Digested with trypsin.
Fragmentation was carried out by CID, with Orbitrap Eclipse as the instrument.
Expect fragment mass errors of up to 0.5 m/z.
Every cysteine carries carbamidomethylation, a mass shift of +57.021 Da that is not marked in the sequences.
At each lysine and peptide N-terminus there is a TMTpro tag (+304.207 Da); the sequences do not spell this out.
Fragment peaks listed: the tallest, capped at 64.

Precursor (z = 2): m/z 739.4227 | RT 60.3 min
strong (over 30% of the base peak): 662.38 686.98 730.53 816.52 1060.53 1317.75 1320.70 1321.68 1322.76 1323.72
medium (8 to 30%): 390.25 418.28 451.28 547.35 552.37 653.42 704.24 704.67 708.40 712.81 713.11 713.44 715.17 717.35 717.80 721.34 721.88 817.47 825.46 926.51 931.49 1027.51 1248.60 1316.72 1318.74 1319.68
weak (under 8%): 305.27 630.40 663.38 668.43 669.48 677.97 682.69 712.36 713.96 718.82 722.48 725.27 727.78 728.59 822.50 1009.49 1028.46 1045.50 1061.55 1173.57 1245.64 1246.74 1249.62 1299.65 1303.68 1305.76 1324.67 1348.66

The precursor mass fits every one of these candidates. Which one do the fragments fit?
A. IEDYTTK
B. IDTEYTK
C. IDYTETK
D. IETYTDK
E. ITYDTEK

Select A (IEDYTTK). Number of matched b and y ions: 12 for A, 7 for B, 6 for C, 6 for D and 5 for E.

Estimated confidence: firm, 99%
What each peak is:
a1 390.25
b1 418.28
y1 451.28
b2 547.35
y2 552.37
y3 653.42
b3 662.38
b3 M+1 663.38
prec-H2O(2+) 730.53
y4 816.52
y4 M+1 817.47
b4 825.46
b5 926.51
y5 931.49
b6-H2O 1009.49
b6 1027.51
b6 M+1 1028.46
y6 1060.53
y6 M+1 1061.55